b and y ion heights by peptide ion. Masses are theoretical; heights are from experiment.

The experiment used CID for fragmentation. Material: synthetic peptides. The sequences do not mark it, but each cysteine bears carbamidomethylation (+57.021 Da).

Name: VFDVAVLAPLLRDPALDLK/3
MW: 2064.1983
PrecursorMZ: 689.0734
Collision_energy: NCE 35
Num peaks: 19
247.144 8 b2
260.197 2 y2
362.171 20 b3
461.239 11 b4
532.277 21 b5
625.877 35 y11^2
631.345 27 b6
656.398 5 y6
661.396 86 y12^2
717.938 78 y13^2
744.429 20 b7
767.472 69 y14^2
802.990 95 y15^2
815.466 11 b8
852.525 22 y16^2
903.512 2 b17^2
910.038 100 y17^2
912.519 2 b9
983.572 6 y18^2

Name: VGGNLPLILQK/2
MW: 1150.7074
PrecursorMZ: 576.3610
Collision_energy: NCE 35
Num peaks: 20
275.171 4 y2
328.162 4 b4
356.242 2 y6^2
388.255 18 y3
441.246 21 b5
469.805 2 y8^2
498.316 4 y9^2
501.340 7 y4
526.827 4 y10^2
538.298 5 b6
614.424 3 y5
651.382 5 b7
711.476 100 y6
764.466 14 b8
824.560 11 y7
877.551 7 b9
938.603 2 y8
995.625 3 y9
1005.609 9 b10
1052.646 4 y10

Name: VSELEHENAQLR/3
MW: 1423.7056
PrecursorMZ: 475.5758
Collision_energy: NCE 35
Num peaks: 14
187.108 9 b2
288.203 1 y2
316.150 1 b3
412.693 1 b7^2
416.262 2 y3
429.234 2 b4
434.225 4 y7^2
469.714 8 b8^2
487.299 2 y4
498.746 8 y8^2
555.289 19 y9^2
601.342 1 y5
619.810 100 y10^2
663.326 100 y11^2

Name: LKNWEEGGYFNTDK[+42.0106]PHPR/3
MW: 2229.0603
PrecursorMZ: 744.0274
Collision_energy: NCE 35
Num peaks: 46
242.186 6 b2
253.645 2 y4^2
272.172 10 y2
336.179 1 b5^2
338.698 10 y5^2
356.229 4 b3
396.212 2 y6^2
400.701 2 b6^2
409.231 4 y3
429.211 2 b7^2
446.735 2 y7^2
503.757 3 y8^2
506.283 28 y4
539.254 2 b9^2
542.309 6 b4
577.291 4 y9^2
612.788 5 b10^2
658.823 7 y10^2
669.809 8 b11^2
671.351 6 b5
676.389 13 y5
687.333 8 y11^2
715.844 14 y12^2
720.333 7 b12^2
777.847 2 b13^2
780.365 9 y13^2
791.416 11 y6
800.394 4 b6
844.887 15 y14^2
857.415 2 b7
862.899 4 b14^2
892.464 7 y7
911.426 4 b15^2
914.437 3 b8
937.926 22 y15^2
979.955 16 b16^2
994.948 100 y16^2
1006.506 8 y8
1028.482 4 b17^2
1058.995 4 y17^2
1077.500 5 b9
1153.575 4 y9
1224.568 4 b10
1338.611 3 b11
1554.686 4 b13
1724.792 2 b14

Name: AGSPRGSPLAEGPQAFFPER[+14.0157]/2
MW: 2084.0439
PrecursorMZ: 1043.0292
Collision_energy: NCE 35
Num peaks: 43
415.230 7 y3
469.252 9 b5
540.775 1 b12^2
562.298 6 y4
589.302 2 b13^2
596.293 2 y10^2
613.305 4 b7
631.812 2 y11^2
653.331 3 b14^2
688.354 3 y12^2
688.849 2 b15^2
709.367 10 y5
710.358 2 b8
736.880 2 y13^2
762.384 5 b16^2
780.404 9 y6
808.907 2 y15^2
823.442 15 b9
835.918 5 b17^2
886.958 3 y16^2
894.479 17 b10
908.462 9 y7
935.484 28 y17^2
948.966 3 b19^2
979.000 24 y18^2
1005.515 20 y8
1007.511 7 y19^2
1023.522 83 b11
1062.537 100 y9
1080.543 15 b12
1177.596 2 b13
1191.579 14 y10
1262.616 17 y11
1305.655 10 b14
1375.700 6 y12
1376.692 12 b15
1472.753 36 y13
1523.760 17 b16
1559.785 6 y14
1616.807 29 y15
1670.828 46 b17
1869.961 2 y17
1896.924 32 b19

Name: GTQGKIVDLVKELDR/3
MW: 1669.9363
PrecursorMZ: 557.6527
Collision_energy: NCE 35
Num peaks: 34
175.119 17 y1
287.135 1 b3
290.146 4 y2
330.687 22 y5^2
342.706 1 b7^2
344.156 3 b4
380.222 12 y6^2
400.219 4 b8^2
403.230 18 y3
436.764 100 y7^2
456.761 7 b9^2
472.251 6 b5
494.277 12 y8^2
506.295 6 b10^2
532.273 86 y4
543.811 13 y9^2
570.343 1 b11^2
585.336 8 b6
600.353 36 y10^2
634.864 5 b12^2
660.367 73 y5
664.401 12 y11^2
684.404 10 b7
691.406 3 b13^2
692.912 96 y12^2
748.920 71 b14^2
756.941 26 y13^2
759.436 20 y6
799.431 36 b8
872.520 5 y7
912.515 20 b9
987.547 5 y8
1011.583 19 b10
1086.615 3 y9